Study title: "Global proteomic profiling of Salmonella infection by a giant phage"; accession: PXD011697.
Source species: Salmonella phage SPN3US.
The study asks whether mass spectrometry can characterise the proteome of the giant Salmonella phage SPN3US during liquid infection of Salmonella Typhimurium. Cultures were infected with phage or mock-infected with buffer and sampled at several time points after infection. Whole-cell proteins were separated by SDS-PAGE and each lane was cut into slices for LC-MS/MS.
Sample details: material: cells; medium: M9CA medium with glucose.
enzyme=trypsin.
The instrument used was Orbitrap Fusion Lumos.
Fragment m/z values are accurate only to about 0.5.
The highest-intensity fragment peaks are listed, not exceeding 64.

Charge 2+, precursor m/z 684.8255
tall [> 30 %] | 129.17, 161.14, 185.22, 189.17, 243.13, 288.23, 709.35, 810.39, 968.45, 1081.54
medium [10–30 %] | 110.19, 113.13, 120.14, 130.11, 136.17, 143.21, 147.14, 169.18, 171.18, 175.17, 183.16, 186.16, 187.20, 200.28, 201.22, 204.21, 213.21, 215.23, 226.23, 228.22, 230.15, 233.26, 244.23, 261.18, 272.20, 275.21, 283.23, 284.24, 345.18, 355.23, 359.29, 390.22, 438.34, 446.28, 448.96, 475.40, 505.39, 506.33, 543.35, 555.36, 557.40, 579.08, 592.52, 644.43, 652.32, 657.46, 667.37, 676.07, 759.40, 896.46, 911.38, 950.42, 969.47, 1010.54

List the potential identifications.
* GMVIGTTGFDDAGK | 0.99

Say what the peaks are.
120.14 is F immonium; 129.17 is y1-H2O; 147.14 is y1; 161.14 is a2; 171.18 is b2-H2O; 189.17 is b2; 204.21 is y2; 275.21 is y3; 288.23 is b3; 355.23 is y7++; 390.22 is y4; 505.39 is y5; 506.33 is y5 isotope; 652.32 is y6; 676.07 is prec-H2O++; 709.35 is y7; 810.39 is y8; 911.38 is y9; 950.42 is y10-H2O; 968.45 is y10; 969.47 is y10 isotope; 1081.54 is y11

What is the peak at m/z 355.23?
At m/z 355.23: y7++, corresponding to the last 7 residues (GFDDAGK), charge 2+.

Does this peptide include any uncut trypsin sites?
No.

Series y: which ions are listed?
y1, y2, y3, y4, y5, y6, y7, y8, y9, y10 and y11.